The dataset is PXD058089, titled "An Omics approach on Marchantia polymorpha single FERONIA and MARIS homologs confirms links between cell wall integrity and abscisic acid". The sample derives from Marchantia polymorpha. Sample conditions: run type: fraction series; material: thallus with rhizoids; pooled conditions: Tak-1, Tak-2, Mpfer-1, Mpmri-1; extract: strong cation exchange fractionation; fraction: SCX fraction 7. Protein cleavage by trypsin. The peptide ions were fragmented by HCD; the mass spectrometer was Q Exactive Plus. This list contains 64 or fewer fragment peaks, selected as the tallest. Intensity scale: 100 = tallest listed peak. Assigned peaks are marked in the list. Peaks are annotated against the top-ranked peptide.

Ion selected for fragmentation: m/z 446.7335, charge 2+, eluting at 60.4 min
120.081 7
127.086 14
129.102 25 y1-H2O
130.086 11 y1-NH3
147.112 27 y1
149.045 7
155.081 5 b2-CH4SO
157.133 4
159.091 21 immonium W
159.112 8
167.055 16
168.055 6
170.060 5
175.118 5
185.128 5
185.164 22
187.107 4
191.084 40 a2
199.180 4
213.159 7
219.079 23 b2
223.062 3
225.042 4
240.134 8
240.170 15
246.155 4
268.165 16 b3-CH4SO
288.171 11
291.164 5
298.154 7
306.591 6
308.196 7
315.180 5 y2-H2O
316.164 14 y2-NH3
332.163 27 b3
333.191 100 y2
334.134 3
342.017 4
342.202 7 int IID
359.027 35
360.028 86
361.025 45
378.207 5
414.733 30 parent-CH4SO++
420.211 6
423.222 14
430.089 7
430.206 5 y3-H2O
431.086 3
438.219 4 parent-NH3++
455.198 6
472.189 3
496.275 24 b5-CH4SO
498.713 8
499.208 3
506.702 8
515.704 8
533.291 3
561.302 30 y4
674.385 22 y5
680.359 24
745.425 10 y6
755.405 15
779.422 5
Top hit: M(+15.99)AIIDWK (prob. 99%)
Modified residues: oxidation on M1
Elemental formula: C41H65N9O11S
Calculated monoisotopic mass: 891.4524 Da
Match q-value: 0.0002